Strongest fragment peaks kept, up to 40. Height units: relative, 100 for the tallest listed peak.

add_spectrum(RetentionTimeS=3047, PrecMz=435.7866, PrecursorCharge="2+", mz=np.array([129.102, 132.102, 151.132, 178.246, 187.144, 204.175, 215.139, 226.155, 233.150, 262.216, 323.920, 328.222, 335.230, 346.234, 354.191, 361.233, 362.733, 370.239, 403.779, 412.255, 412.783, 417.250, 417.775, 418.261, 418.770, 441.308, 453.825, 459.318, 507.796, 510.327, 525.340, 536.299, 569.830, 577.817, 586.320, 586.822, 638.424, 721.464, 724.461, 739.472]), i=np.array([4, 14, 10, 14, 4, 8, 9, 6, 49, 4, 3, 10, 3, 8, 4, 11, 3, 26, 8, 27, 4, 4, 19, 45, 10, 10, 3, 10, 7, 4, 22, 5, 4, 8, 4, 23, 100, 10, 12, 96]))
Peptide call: KPSVLLTL
Match confidence: near certain, 98%
Error: +0.0 ppm
Share of listed intensity explained: 68%
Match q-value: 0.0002
From protein: Xaa-Pro dipeptidase (PEPD, P12955)
Location: 140-147
Protein's organism: Homo sapiens
Fragment assignments:
ion	m/z
b6	638.42
b7	739.47
y2	233.15
b4	412.26
b7 2+	370.24
b5	525.34
y1	132.10
y7-H2O	724.46
b7-H2O 2+	361.23
b7-H2O	721.46
y3-H2O	328.22
y4	459.32
y4-H2O	441.31
y2-H2O	215.14
y3	346.23
b2	226.16
PSVLL internal	510.33

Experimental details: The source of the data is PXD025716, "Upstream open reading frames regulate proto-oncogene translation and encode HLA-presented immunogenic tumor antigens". Species of origin: Homo sapiens. Experimental condition: material: CD34-enriched hematopoietic progenitor cells from mobilized blood; clinical group: benign (no hematological malignancy); extract: HLA class I peptides (W6/32 immunoaffinity); method: nano-LC-MS/MS, Orbitrap Fusion Lumos, CID, positive. There was no protease digestion in this experiment. Fragmented by CID.